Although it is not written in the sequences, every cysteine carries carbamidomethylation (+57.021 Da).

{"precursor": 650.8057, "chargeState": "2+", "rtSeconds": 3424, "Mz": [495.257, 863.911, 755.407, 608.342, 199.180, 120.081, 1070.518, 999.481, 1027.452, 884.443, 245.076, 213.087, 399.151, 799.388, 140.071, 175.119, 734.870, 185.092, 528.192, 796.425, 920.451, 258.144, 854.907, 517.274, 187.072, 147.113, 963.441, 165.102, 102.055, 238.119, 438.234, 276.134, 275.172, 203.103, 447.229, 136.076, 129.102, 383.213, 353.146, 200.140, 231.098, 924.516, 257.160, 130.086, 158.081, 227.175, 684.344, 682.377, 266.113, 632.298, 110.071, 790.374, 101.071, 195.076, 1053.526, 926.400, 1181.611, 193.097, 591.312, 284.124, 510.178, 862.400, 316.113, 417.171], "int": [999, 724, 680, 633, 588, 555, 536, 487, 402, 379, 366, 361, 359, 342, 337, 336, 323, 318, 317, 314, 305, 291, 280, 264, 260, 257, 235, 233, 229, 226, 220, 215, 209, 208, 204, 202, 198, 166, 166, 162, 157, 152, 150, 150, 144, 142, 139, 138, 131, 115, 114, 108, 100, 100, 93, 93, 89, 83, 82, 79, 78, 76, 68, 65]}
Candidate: ETADEFLGYQK, 99%
Modified residues: none
Formula: C58H85N13O21
Mass error: -1.1 ppm
Explained intensity: 52%
Backbone bonds with an ion: 9 of 10
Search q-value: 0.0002
Organism: Drosophila melanogaster
Order not fixed by the main ion series: E1-T2
Fragment ions:
101.071 immonium Q
102.055 a1
120.081 immonium F
129.102 y1-H2O
130.086 y1-NH3
136.076 immonium Y
147.113 y1
187.072 int(AD)
203.103 a2
213.087 b2-H2O
231.098 b2
245.076 int(DE)
257.160 y2-H2O
258.144 y2-NH3
275.172 y2
284.124 b3-H2O
316.113 int(ADE)
399.151 b4-H2O
438.234 y3
495.257 y4
528.192 b5-H2O
591.312 y5-NH3
608.342 y5
755.407 y6
884.443 y7
999.481 y8
1070.518 y9
Looks chimeric with: LLEETGEQEKNWLAHR, 3+, precursor 651.67. Ions: y1 175.119, b2 227.175, y3 383.213, y5 682.377, y6 796.425, y7 924.516, y9 1181.611

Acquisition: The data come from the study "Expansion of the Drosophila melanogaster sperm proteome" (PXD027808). Organism(s): Drosophila melanogaster. Sample details: strain: w1118; material: sperm from seminal vesicles; time: 7 days old; medium: cornmeal medium. Proteins were digested with trypsin. Spectrometer: Q Exactive.